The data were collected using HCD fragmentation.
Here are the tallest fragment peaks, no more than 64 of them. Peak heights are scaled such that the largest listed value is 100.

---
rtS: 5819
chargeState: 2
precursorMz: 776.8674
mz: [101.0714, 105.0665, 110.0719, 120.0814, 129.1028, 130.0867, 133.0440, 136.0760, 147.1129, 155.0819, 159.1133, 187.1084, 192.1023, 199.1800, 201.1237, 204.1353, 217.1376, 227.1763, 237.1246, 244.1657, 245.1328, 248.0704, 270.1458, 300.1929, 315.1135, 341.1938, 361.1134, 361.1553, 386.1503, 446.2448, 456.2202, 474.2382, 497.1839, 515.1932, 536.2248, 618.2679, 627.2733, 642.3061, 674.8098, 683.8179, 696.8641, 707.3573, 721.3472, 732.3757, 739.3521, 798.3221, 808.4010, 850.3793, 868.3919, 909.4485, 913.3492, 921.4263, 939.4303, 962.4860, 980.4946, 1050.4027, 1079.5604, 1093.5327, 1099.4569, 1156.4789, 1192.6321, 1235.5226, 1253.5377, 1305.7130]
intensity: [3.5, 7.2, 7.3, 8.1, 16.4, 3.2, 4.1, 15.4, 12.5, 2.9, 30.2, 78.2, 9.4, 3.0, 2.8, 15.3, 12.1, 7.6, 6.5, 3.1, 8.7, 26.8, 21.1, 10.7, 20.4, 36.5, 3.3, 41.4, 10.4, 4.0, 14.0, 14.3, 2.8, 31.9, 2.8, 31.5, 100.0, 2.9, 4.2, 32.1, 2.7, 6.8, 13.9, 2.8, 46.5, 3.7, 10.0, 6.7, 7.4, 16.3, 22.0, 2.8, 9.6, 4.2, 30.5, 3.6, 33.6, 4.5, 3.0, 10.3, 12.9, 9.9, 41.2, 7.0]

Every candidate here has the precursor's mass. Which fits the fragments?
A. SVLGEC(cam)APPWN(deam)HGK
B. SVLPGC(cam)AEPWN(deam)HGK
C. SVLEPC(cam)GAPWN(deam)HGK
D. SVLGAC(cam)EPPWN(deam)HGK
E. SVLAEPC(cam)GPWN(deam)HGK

Choose B, SVLPGC(cam)AEPWN(deam)HGK. Number of matched b and y ions: 11 for A, 15 for B, 11 for C, 11 for D and 11 for E.

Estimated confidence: 0.99
Annotated peaks: 110.0719: H immonium; 129.1028: y1-H2O; 130.0867: y1-NH3; 133.0440: C(cam) immonium; 147.1129: y1; 155.0819: internal PG; 159.1133: a2; 187.1084: b2; 204.1353: y2; 300.1929: b3; 315.1135: internal PGC(cam); 341.1938: y3; 386.1503: internal PGC(cam)A; 456.2202: y4; 515.1932: internal PGC(cam)AE; 536.2248: internal PWN(deam)H; 618.2679: y11-H2O++; 627.2733: y11++; 642.3061: y5; 674.8098: y12-H2O++; 683.8179: y12++; 739.3521: y6; 850.3793: y7-H2O; 868.3919: y7; 921.4263: y8-H2O; 939.4303: y8; 1099.4569: y9; 1156.4789: y10; 1235.5226: y11-H2O; 1253.5377: y11
Looks chimeric with: SC(cam)LIVATTSGSESIK/2 at m/z 776.90, with 248.0704: b2; 361.1553: b3; 474.2382: b4; 707.3573: y7; 808.4010: y8; 909.4485: y9; 980.4946: y10; 1079.5604: y11